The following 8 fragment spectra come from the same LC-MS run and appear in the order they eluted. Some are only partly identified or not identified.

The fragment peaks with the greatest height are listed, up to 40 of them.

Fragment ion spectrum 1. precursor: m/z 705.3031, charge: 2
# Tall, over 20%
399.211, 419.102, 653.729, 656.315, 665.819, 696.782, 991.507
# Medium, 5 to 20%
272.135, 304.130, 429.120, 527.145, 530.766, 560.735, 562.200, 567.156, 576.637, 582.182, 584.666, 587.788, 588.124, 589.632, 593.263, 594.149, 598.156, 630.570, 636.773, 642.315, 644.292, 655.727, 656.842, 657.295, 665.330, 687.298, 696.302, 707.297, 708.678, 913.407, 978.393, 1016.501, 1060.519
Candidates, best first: {"HNS(+79.97)PSGHLTHSR": "90%"}
Elemental formula: C54H85N22O21P
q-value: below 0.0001
Ions assigned: 399.211 [y3], 419.102 [b3], 530.766 [y10-H3PO4²⁺], 587.788 [y11-H3PO4²⁺], 636.773 [y11²⁺], 656.315 [precursor-H3PO4²⁺], 696.302 [precursor-H2O²⁺], 696.782 [precursor-NH3²⁺], 991.507 [y9], 1060.519 [y10-H3PO4]

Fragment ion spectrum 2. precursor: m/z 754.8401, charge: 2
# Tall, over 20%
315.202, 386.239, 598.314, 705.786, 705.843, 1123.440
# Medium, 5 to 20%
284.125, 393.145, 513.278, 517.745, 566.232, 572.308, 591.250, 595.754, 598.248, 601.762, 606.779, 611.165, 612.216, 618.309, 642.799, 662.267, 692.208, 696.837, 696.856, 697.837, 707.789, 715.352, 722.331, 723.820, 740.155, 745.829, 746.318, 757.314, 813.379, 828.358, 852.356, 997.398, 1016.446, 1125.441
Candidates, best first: {"KGAANASGSS(+79.97)PDAPAK": "60%", "KGAANAS(+79.97)GSSPDAPAK": "20%", "KGAANASGS(+79.97)SPDAPAK": "5%"}
The site of the modification is ambiguous.
Ions assigned, assuming the first: 284.125 [internal-PDA], 315.202 [y3], 386.239 [y4], 513.278 [b6], 591.250 [y12²⁺], 598.314 [y6], 705.843 [precursor-H3PO4²⁺], 745.829 [precursor-H2O²⁺], 746.318 [precursor-NH3²⁺], 813.379 [b10-H3PO4], 852.356 [y8], 1123.440 [b12]

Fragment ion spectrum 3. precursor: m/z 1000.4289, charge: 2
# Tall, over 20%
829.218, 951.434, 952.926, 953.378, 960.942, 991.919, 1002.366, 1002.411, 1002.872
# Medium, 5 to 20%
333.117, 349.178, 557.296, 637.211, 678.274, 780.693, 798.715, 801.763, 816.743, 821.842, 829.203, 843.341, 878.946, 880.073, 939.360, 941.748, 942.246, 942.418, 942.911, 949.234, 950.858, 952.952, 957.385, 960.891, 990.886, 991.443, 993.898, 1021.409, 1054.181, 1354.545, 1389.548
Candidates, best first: {"SIDTQTPGGADRGS(+79.97)NNSSR": "25%", "SIDTQTPGGADRGSNNS(+79.97)SR": "15%", "SIDTQTPGGADRGSNNSS(+79.97)R": "15%", "anything else": "45%"}
The site of the modification is ambiguous.
Ions assigned, assuming the first: 349.178 [y3], 951.434 [precursor-H3PO4²⁺], 957.385 [y8], 991.919 [precursor-NH3²⁺], 1354.545 [y13]

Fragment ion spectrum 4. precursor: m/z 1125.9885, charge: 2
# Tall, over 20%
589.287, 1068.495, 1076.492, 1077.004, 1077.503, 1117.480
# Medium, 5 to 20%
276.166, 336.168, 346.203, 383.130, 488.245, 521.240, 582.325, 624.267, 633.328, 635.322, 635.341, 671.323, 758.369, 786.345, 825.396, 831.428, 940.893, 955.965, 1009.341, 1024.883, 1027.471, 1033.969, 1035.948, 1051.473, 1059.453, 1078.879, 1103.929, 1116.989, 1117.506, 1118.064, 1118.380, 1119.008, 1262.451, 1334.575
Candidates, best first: {"QDKPLS(+79.97)PAGSSQEAADTPDTR": "80%", "QDKPLSPAGSS(+79.97)QEAADTPDTR": "5%", "anything else": "15%"}
The site of the modification is ambiguous.
Ions assigned, assuming the first: 276.166 [y2], 488.245 [y4], 582.325 [b5], 589.287 [y5], 786.345 [y16-H3PO4²⁺], 1077.004 [precursor-H3PO4²⁺], 1077.503 [precursor-H3PO4²⁺ M+1], 1116.989 [precursor-H2O²⁺], 1117.480 [precursor-NH3²⁺], 1334.575 [y13]

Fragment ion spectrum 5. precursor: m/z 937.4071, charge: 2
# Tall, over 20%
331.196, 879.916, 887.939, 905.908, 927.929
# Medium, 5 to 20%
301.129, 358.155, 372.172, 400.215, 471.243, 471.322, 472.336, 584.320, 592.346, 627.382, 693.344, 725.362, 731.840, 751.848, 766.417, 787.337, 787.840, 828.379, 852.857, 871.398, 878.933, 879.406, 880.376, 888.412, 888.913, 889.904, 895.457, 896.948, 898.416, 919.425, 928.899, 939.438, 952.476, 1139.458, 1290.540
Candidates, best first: {"NWTEDM(+15.99)EGGISS(+79.97)PVKK": "80%", "NWTEDM(+15.99)EGGIS(+79.97)SPVKK": "10%"}
The site of the modification is ambiguous.
Ions assigned, assuming the first: 301.129 [b2], 471.322 [y4], 627.382 [y6-H3PO4], 725.362 [y6], 787.337 [y14²⁺], 787.840 [y14²⁺ M+1], 880.376 [y15²⁺], 888.412 [precursor-H3PO4²⁺], 888.913 [precursor-H3PO4²⁺ M+1], 895.457 [y8], 952.476 [y9]

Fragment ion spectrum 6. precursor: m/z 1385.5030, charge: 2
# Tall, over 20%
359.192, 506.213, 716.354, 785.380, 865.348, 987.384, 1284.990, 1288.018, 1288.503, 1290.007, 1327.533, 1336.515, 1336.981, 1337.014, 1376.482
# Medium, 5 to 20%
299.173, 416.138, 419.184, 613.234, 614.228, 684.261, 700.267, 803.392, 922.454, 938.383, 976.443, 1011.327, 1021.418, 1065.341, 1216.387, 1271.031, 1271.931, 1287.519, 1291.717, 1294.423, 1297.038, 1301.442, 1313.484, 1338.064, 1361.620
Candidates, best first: {"GLNGC(+57.02)ES(+79.97)PDADDYFEHS(+79.97)PLSEDR": "85%", "anything else": "15%"}
Elemental formula: C108H158N30O50P2S
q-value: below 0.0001
Ions assigned: 419.184 [y3], 506.213 [y4], 613.234 [b6-H2O], 614.228 [b6-NH3], 700.267 [b7-H3PO4], 716.354 [y6], 785.380 [y7-H3PO4], 865.348 [y7-H2O], 922.454 [y8-H3PO4], 1336.515 [precursor-H3PO4²⁺], 1337.014 [precursor-H3PO4²⁺ M+1], 1361.620 [y11-H3PO4], 1376.482 [precursor-H2O²⁺]

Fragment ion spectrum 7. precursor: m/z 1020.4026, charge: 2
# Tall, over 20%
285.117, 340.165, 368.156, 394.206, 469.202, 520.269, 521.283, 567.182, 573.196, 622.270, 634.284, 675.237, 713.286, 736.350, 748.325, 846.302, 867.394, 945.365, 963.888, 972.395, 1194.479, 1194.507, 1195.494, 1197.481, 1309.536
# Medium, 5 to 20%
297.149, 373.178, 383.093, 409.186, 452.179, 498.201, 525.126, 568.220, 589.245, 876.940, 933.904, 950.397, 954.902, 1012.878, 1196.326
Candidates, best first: {"S(+79.97)QSTTFNPDDMSEPEFK": "45%", "SQS(+79.97)TTFNPDDMSEPEFK": "30%", "SQSTT(+79.97)FNPDDMSEPEFK": "15%", "anything else": "10%"}
The site of the modification is ambiguous.
Ions assigned, assuming the first: 285.117 [b3-H3PO4], 383.093 [b3], 520.269 [y4], 567.182 [b5-H2O], 589.245 [y10-NH3²⁺], 634.284 [b6-H3PO4], 736.350 [y6], 748.325 [b7-H3PO4], 846.302 [b7], 867.394 [y7], 1194.507 [y10]

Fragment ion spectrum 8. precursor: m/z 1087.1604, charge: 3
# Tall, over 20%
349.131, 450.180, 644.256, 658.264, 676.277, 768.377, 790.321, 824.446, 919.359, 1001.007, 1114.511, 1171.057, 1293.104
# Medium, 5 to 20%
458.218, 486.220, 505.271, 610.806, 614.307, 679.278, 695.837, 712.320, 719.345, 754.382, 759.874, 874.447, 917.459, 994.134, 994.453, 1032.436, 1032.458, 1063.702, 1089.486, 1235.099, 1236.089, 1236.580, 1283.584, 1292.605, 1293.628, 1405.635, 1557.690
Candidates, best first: {"SPSDVKPLPSPDTDVPLSS(+79.97)VEIENPETSDQ": "40%", "SPSDVKPLPSPDTDVPLS(+79.97)SVEIENPETSDQ": "35%", "SPSDVKPLPS(+79.97)PDTDVPLSSVEIENPETSDQ": "10%"}
The site of the modification is ambiguous.
Ions assigned, assuming the first: 349.131 [y3], 450.180 [y4], 458.218 [a5], 486.220 [b5], 610.806 [b12²⁺], 614.307 [b6], 658.264 [y6-H2O], 676.277 [y6], 759.874 [b15-NH3²⁺], 768.377 [b15²⁺], 790.321 [y7], 824.446 [b8], 919.359 [y8], 1001.007 [b20-H3PO4²⁺], 1032.458 [y9], 1114.511 [b21²⁺], 1171.057 [b22²⁺], 1283.584 [b24-H2O²⁺], 1292.605 [b24²⁺], 1293.104 [b24²⁺ M+1], 1405.635 [b26²⁺]

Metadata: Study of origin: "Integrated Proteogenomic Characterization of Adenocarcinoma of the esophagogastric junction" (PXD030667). Source organism: Homo sapiens. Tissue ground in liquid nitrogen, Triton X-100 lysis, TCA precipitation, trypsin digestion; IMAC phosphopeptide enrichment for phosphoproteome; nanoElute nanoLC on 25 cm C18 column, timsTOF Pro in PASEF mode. The sample was digested using trypsin.